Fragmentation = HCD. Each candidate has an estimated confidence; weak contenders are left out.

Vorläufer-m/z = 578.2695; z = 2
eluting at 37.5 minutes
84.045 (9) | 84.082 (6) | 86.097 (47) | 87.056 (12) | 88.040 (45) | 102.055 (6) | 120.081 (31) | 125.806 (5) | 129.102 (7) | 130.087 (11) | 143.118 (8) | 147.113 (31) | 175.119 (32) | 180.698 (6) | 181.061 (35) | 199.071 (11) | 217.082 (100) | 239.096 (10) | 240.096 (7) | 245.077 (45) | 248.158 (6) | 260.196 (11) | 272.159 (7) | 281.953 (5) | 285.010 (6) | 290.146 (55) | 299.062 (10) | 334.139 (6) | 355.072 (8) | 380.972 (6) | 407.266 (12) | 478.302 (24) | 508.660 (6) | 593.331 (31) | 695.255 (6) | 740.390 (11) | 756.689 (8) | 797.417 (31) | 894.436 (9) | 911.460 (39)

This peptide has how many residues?
A total of 10 residues.

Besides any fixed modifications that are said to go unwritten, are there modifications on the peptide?
No, nothing to report.

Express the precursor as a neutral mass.
Neutral mass = 2 × (m/z − 1.00728) = 1154.524 Da.

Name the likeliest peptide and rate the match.
DENGFDAFLK, confident

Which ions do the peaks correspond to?
imm(E-H2O) (84.045); imm(K-NH3) (84.082); imm(L/I) (86.097); imm(N) (87.056); a1 (88.040); imm(E) (102.055); imm(F) (120.081); y1-H2O (129.102); y1-NH3 (130.087); y1 (147.113); a2 (217.082); b2 (245.077); y2 (260.196); internal FDA (334.139); y3 (407.266); y4 (478.302); y5 (593.331); y6 (740.390); y7 (797.417); y8-NH3 (894.436); y8 (911.460)

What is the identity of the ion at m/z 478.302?
m/z 478.302 is due to y4, that is, the last 4 residues (AFLK), charge 1+.